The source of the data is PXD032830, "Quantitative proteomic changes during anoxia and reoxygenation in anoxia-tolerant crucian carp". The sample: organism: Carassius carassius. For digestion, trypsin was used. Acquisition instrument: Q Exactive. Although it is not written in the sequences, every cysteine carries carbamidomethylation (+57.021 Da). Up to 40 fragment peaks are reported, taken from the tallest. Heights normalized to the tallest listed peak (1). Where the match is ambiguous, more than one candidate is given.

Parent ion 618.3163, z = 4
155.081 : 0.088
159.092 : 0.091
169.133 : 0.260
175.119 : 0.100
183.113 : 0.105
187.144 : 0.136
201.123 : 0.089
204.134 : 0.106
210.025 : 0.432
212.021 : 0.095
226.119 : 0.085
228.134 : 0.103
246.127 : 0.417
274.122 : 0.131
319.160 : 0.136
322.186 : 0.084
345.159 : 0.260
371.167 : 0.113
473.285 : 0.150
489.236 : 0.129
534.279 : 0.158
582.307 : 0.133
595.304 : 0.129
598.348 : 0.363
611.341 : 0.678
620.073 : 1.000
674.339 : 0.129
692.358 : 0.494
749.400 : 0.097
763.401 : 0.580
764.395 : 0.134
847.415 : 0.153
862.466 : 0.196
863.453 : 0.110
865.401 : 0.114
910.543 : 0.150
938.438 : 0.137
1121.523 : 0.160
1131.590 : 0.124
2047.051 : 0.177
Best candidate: CLAIHPDMVTIATGQVAGTSKDGK - high, 90%
Chemical formula: C104H176N30O35S2
Theoretical neutral mass: 2469.2356 Da
Error: +0.2 ppm
Bonds covered: 9 of 23
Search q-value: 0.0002
Measured neutral mass: 2469.236 Da
Fragment ions: 204.13 -> y(2) | 319.16 -> y(3) | 763.40 -> y(8) | 862.47 -> y(9) | 274.12 -> b(2) | 345.16 -> b(3) | 595.30 -> b(5) | 692.36 -> b(6) | 938.44 -> b(8) | 674.34 -> b(6)-H2O | 246.13 -> a(2) | 228.13 -> internal VAG | 322.19 -> internal AIH